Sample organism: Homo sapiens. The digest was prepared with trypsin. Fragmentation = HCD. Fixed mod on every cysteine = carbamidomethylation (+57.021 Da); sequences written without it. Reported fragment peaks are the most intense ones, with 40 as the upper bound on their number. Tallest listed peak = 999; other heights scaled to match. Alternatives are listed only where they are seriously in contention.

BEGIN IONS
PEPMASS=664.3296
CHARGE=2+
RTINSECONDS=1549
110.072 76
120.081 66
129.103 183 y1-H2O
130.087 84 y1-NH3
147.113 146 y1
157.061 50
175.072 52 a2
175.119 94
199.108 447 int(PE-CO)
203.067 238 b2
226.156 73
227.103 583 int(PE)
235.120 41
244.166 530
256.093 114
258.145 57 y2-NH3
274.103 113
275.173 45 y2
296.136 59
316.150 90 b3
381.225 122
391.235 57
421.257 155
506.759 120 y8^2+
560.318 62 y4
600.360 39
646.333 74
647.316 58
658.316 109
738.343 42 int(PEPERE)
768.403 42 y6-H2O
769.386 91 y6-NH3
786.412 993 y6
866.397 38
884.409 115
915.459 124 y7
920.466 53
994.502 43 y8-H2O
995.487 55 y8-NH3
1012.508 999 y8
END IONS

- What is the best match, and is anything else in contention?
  {"SDIPEPEREQK": "secure"}

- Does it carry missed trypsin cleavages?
  1 missed: after R8.

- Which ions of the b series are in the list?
  b2 and b3.